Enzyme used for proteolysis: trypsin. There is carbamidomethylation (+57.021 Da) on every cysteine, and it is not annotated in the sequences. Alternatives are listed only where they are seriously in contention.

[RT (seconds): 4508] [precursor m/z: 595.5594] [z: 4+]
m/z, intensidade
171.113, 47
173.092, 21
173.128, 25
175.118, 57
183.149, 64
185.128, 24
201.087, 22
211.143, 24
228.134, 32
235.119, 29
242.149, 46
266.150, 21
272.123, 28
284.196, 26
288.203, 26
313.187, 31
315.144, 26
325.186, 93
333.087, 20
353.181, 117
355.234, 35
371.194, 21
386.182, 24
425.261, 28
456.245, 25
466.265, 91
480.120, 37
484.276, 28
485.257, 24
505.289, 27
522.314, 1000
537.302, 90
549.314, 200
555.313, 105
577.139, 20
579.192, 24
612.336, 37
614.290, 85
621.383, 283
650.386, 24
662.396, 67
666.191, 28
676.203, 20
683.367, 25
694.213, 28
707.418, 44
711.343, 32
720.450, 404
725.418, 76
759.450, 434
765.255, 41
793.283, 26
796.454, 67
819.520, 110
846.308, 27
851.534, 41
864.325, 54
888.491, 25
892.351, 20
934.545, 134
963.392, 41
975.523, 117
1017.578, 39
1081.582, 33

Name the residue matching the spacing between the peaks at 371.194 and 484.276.
A gap of 113.082 fits leucine or isoleucine (L/I), residue mass 113.084.

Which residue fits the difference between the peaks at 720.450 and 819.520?
The gap equals 99.070 and corresponds to valine (V), which has a residue mass of 99.068.

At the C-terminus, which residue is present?
Residue: arginine (R).

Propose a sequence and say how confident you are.
EAAVLALGAVADGCM(+15.99)DVVVPHLR
How sure: high, 99%

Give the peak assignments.
175.118 y1 | 288.203 y2 | 425.261 y3 | 522.314 y4 | 621.383 y5 | 720.450 y6 | 819.520 y7 | 934.545 y8 | 201.087 b2 | 272.123 b3 | 371.194 b4 | 484.276 b5 | 555.313 b6 | 725.418 b8 | 796.454 b9 | 1081.582 b12 | 505.289 y4-NH3 | 1017.578 y9-CH4SO | 353.181 b4-H2O | 466.265 b5-H2O | 537.302 b6-H2O | 650.386 b7-H2O | 173.092 a2 | 171.113 internal-AV | 185.128 internal-LA | 228.134 internal-GAV | 235.119 internal-PH | 242.149 internal-AAV | 284.196 internal-AVL | 313.187 internal-ALGA | 333.087 internal-DGC | 355.234 internal-AAVL | 480.120 internal-DGCM(+15.99)

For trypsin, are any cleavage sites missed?
Zero missed sites.

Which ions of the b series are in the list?
b2, b3, b4, b5, b6, b8, b9 and b12.

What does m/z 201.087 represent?
For m/z 201.087, the assignment is b2: the first 2 residues (EA), charge 1+.

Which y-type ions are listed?
y1, y2, y3, y4, y5, y6, y7 and y8.